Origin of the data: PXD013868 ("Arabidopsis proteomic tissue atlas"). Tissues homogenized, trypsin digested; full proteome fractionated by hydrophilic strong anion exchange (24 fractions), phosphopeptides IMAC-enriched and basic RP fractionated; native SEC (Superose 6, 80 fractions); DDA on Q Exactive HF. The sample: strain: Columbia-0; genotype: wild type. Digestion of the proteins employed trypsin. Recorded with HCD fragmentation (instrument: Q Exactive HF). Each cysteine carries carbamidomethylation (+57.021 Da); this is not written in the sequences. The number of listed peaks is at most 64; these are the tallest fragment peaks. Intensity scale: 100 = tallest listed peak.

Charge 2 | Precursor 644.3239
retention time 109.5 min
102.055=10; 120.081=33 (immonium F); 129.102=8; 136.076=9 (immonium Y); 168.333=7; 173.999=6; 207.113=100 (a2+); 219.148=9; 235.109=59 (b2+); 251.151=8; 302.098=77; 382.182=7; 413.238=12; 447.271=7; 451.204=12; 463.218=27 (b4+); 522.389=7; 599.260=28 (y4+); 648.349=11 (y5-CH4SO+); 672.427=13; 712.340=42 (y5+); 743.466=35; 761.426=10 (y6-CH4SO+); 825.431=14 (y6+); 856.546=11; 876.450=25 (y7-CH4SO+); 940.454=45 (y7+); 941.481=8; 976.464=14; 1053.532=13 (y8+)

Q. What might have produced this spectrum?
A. SFLDILNM[+15.9949]YR (confidence 99%)